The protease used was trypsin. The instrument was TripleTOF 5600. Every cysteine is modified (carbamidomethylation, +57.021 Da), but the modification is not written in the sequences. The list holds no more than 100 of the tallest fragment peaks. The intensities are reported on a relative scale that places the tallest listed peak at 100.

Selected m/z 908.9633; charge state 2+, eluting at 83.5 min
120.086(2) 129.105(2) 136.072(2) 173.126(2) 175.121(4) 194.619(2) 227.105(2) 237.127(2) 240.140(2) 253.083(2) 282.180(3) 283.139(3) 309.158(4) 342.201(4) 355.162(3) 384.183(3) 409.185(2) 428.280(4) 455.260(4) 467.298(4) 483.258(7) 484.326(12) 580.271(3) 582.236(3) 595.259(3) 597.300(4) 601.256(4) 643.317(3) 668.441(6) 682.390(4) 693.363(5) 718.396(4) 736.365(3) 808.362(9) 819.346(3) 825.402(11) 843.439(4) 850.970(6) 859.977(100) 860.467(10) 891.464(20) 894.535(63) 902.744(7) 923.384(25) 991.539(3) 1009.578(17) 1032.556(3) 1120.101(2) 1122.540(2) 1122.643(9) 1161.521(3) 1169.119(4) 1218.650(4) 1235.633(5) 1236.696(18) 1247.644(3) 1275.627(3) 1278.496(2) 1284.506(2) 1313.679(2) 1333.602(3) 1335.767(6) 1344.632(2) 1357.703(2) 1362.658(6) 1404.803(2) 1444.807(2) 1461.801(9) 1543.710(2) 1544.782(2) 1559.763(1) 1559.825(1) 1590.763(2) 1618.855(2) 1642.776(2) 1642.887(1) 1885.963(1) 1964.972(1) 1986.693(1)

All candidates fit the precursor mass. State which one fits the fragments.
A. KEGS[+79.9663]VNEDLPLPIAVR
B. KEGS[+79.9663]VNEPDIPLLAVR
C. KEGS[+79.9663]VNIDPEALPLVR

It is C, KEGS[+79.9663]VNIDPEALPLVR. Count the b and y ions that match: 8 for A, 8 for B and 14 for C.

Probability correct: 0.99
Ion assignments: 175.121 -> y1, 282.180 -> ALP internal, 384.183 -> b4-H3PO4, 467.298 -> y4-NH3, 483.258 -> b5-H3PO4, 484.326 -> y4, 597.300 -> b6-H3PO4, 668.441 -> y6, 808.362 -> b7, 825.402 -> b8-H3PO4, 859.977 -> prec-H3PO4++, 894.535 -> y8, 923.384 -> b8, 991.539 -> y9-H2O, 1009.578 -> y9, 1122.540 -> b11-H3PO4, 1122.643 -> y10, 1235.633 -> b12-H3PO4, 1236.696 -> y11, 1333.602 -> b12, 1335.767 -> y12, 1404.803 -> y13-H3PO4, 1461.801 -> y14-H3PO4, 1543.710 -> b14, 1559.763 -> y14, 1642.776 -> b15